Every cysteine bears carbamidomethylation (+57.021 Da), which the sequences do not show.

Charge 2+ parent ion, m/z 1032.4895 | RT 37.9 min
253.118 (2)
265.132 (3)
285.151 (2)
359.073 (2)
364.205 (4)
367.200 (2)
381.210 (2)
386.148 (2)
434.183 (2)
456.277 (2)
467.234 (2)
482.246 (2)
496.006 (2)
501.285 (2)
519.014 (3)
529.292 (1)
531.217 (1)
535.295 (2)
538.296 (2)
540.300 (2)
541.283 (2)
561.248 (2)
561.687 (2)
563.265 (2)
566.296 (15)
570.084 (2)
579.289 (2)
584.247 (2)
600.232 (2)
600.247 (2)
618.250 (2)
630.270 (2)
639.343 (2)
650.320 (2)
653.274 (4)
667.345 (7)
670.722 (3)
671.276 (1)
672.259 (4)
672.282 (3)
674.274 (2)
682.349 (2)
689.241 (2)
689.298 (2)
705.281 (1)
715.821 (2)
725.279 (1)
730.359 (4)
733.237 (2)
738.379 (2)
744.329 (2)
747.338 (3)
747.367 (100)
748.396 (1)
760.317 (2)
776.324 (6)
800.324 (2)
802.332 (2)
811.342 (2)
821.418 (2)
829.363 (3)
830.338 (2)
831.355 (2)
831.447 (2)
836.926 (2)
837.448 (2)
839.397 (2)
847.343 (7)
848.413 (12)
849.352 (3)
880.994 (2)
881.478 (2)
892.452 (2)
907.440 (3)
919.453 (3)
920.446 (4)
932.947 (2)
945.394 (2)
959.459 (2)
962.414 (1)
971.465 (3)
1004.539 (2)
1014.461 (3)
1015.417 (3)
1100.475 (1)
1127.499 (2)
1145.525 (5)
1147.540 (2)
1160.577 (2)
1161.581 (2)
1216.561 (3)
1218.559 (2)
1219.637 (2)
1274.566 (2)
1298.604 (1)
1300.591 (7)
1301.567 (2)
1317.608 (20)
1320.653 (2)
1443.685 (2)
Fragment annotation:
| m/z | ion |
|---|---|
| 747.367 | y8 |
| 1317.608 | b15 |
| 848.413 | y9 |
| 1300.591 | b15-17 |
| 776.324 | b8 |
| 1145.525 | b13 |
| 672.259 | b7-17 |
| 919.453 | y10 |
| 1216.561 | b14 |
| 1015.417 | b12-17 |
| 650.320 | y7 |
| 600.247 | b6-18 |
| 689.298 | b7 |
| 830.338 | b9-17 |
| 367.200 | internal ATPP |
| 253.118 | y2 |
| 381.210 | internal PPSV |
| 618.250 | b6 |
| 671.276 | b7-18 |
Proposed peptide: SSPTNMASAGGAIATPPSVGGAY
Certainty: highly likely
Formula: C87H138N24O32S | Cleavages seen: 8 of 22 | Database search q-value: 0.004 | Protein's organism: Brucella abortus | Observed mass: 2062.964 Da | Peptide ends: one end was not made by the enzyme

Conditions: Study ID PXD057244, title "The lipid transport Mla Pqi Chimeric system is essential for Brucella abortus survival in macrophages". The sample analysed here came from Brucella abortus. enzyme=trypsin. Note that the instrument was timsTOF Pro.